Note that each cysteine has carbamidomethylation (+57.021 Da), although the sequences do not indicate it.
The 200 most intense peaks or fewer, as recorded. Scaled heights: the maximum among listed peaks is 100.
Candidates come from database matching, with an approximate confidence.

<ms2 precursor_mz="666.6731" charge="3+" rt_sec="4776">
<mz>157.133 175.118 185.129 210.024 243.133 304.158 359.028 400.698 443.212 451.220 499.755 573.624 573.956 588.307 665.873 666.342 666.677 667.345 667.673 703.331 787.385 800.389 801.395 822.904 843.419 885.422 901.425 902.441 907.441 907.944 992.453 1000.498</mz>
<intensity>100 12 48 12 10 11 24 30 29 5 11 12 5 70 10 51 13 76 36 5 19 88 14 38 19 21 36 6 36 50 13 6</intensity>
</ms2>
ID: ALEAEHPHLVTPDSPTQR, probability 0.90
Precursor mass error: +0.4 ppm
Backbone bonds with an ion: 8 of 17
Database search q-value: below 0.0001
Protein match: DNA ligase (ligA, Q88F25)
Residues: 43-60
Protein's organism: Pseudomonas putida
Identified fragments: 157.13 -> a2+; 800.39 -> y7+; 588.31 -> y5+; 907.94 -> y16++ 13C; 185.13 -> b2+; 907.44 -> y16++; 901.43 -> y8+; 400.70 -> y7++; 443.21 -> b8++; 885.42 -> b8+; 801.40 -> y7+ 13C; 175.12 -> y1+; 499.76 -> b9++; 243.13 -> internal LE; 1000.50 -> y9+; 451.22 -> y8++; 703.33 -> y6+

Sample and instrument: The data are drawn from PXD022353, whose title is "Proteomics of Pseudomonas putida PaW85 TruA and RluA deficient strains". organism=Pseudomonas putida KT2440. Sample details: strain: PaW85 (KT2440 isogenic); material: whole cells; genotype: rluA deletion; medium: M9 glucose + casamino acids; time: mid-log phase. enzyme=trypsin. Instrument = LTQ Orbitrap XL.